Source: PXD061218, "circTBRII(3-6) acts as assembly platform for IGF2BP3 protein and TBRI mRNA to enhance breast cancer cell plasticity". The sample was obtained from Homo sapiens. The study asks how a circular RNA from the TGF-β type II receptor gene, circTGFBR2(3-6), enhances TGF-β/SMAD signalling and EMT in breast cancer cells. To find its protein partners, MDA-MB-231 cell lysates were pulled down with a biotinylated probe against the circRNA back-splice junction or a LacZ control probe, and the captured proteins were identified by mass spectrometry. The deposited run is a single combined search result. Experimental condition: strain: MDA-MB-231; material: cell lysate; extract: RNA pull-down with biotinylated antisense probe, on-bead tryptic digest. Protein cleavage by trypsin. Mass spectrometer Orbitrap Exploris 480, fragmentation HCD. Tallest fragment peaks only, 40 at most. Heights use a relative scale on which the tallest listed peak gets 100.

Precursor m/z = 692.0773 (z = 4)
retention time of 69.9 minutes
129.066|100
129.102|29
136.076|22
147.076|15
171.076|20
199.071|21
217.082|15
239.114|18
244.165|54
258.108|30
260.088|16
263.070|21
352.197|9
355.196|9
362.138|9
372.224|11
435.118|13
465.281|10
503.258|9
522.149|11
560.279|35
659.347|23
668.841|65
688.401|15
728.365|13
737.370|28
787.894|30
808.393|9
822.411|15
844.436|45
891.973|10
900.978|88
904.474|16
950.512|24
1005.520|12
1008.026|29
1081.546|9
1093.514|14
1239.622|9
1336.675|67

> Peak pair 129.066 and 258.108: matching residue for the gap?
The difference is 129.042, which corresponds to glutamate (E), residue mass 129.043.

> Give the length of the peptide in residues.
Residues: 26.

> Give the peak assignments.
129.066: b2 | 129.102: y1-H2O | 199.071: int(ES-H2O) | 217.082: int(ES) | 239.114: int(TH) | 244.165: y2 | 258.108: b3 | 260.088: int(SGD) | 263.070: int(DM[Oxidation]) | 352.197: int(LTH) | 355.196: y3-NH3 | 362.138: int(M[Oxidation]DV) | 372.224: y3 | 435.118: int(GDM[Oxidation]D) | 465.281: int(LLTH) | 668.841: y12^2 | 688.401: y6 | 728.365: y13-H2O^2 | 737.370: y13^2 | 787.894: y14^2 | 844.436: y15^2 | 891.973: y16-H2O^2 | 900.978: y16^2 | 904.474: y8 | 950.512: y17^2 | 1005.520: y9 | 1008.026: y18^2 | 1081.546: y19^2 | 1239.622: y11 | 1336.675: y12

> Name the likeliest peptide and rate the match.
#1 GAESSGDM[Oxidation]DVLLTHPSFTSESTKQPK, 99%

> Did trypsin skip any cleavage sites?
The sequence shows 1: after K23.

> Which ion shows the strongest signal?
m/z: 129.066 | Ion: b2 | Description: the first 2 residues (GA), charge 1+

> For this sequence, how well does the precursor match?
Referenced to the computed m/z of 692.0788, the error is -2.2 ppm.

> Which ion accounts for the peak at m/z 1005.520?
The peak at m/z 1005.520 belongs to y9, i.e. the last 9 residues (TSESTKQPK), charge 1+.